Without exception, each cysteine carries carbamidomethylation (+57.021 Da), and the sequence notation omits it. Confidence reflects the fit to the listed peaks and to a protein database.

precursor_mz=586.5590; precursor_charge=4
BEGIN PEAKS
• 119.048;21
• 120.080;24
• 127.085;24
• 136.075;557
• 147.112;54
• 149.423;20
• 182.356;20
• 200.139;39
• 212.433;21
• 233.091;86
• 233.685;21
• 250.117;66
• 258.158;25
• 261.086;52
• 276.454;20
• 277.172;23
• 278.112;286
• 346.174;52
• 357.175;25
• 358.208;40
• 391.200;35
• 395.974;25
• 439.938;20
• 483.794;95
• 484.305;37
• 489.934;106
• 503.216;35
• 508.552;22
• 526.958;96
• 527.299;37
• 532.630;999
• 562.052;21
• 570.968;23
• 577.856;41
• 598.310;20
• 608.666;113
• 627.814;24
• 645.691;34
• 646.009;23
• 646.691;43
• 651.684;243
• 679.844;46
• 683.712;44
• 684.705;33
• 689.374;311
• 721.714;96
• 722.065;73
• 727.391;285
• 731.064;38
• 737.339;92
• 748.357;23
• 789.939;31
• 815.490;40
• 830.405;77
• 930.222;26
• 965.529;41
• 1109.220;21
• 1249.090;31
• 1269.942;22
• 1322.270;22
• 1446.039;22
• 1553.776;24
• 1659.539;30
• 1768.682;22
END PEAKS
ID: YNIELDPRFNDILGRHSRK 99%
Modified residues: none | Monoisotopic mass: 2342.2244 Da | Precursor mass error: -7.4 ppm | Order taken from the database: P7-D11, I12-R15, H16-R18
Marked peaks:
y1: 147.112
y4: 527.299
y8(2+): 483.794
y13(3+): 532.630
y14(3+): 570.968
y15(3+): 608.666
y16(3+): 651.684
y17(3+): 689.374
y18(3+): 727.391
b2: 278.112
b3: 391.200
b6: 748.357
y13-NH3(2+): 789.939
b2-NH3: 261.086
b4-NH3: 503.216
b12-NH3(2+): 737.339
a2: 250.117
NIE internal: 357.175
imm F: 120.080
imm Y: 136.075

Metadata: The origin of the sample is Homo sapiens. Protease for the digest: trypsin. Ions fragmented via HCD.